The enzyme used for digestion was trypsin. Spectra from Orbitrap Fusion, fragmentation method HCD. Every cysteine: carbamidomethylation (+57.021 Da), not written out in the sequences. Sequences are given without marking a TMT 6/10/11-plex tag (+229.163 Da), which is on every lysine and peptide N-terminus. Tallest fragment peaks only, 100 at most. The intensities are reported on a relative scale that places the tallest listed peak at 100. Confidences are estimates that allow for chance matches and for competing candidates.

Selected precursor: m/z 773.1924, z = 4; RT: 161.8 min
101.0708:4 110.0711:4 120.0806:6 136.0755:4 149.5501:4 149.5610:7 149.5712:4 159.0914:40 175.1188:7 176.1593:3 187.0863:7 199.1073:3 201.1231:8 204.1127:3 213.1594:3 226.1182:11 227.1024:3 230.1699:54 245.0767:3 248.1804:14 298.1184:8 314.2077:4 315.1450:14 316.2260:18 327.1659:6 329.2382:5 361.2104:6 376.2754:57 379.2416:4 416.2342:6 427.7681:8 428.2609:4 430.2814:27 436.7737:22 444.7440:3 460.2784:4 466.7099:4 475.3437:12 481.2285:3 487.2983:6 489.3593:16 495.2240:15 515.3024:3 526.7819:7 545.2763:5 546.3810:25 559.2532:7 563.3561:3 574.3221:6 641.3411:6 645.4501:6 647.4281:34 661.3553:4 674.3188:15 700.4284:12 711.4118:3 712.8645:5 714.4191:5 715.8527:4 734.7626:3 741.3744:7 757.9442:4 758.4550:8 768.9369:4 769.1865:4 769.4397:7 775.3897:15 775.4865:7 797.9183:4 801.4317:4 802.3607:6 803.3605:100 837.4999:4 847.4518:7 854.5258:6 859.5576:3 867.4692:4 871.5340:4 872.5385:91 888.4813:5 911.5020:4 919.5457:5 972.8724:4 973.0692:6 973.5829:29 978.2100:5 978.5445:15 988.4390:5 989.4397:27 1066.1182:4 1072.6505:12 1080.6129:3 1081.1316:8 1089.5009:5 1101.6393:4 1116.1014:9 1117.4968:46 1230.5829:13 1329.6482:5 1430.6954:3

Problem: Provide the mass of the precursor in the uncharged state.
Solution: 3088.740 Da, which is the difference m/z − 1.00728 multiplied by 4.

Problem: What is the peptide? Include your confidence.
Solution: MVNSNLASVEELKEIDVEVRK (0.98)

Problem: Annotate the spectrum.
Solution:
230.1699  whole tag
316.2260  y(3)^2
361.2104  b(1)
376.2754  y(1)
430.2814  y(5)^2
460.2784  b(2)
574.3221  b(3)
661.3553  b(4)
734.7626  y(15)^3
768.9369  precursor-NH3^4
769.1865  precursor-NH3^4+i
769.4397  precursor-NH3^4+2i
775.3897  b(5)
859.5576  y(5)
888.4813  b(6)
973.0692  y(12)^2
1066.1182  y(14)^2
1101.6393  y(15)^2
1116.1014  b(16)^2

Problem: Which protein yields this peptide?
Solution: Pyruvate dehydrogenase E1 component subunit alpha, somatic form, mitochondrial (PDHA1, P29804), residues 323 to 343 (shared; other genes: 1).

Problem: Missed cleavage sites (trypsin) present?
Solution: 2 missed: after K13 and R20.

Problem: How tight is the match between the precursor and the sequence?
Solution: The deviation from the calculated m/z of 773.1925 is -0.2 ppm.